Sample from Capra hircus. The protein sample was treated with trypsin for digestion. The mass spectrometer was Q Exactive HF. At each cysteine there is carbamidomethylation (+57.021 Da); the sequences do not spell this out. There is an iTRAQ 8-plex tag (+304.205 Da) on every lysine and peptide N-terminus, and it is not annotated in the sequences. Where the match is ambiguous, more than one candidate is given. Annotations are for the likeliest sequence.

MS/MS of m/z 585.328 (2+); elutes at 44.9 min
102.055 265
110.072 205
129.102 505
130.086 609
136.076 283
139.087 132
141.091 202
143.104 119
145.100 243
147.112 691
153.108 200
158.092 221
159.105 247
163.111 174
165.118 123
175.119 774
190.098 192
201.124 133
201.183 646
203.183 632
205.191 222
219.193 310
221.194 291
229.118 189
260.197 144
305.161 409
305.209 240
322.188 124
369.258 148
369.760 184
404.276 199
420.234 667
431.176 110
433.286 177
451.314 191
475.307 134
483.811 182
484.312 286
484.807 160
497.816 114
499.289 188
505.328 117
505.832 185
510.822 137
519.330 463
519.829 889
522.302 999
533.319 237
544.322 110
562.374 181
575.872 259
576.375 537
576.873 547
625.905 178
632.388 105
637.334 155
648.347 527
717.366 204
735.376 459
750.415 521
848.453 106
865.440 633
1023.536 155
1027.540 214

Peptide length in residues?
Peptide length = 7 residues.

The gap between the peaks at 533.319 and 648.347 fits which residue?
The difference is 115.028, which corresponds to aspartate (D), residue mass 115.027.

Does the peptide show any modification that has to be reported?
None.

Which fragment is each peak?
175.119 is y1+ +R, 322.188 is y2+ +F, 522.302 is y4+ +SI, 637.334 is y5+ +D, 750.415 is y6+ +L, 420.234 is b1+ +D, 533.319 is b2+ +L, 648.347 is b3+ +D, 735.376 is b4+ +S, 848.453 is b5+ +I, 158.092 is y1-NH3+, 305.161 is y2-NH3+, 717.366 is b4-H2O+, 505.328 is a2+, 305.209 is intact tag

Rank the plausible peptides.
DLDSIFR
Posterior probability: 99%

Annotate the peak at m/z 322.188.
That's y2+ at m/z 322.188, in other words the last 2 residues (FR), charge 1+.

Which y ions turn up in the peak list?
y1, y2, y4, y5 and y6.

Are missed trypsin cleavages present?
Missed sites: 0.

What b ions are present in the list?
b1, b2, b3, b4 and b5.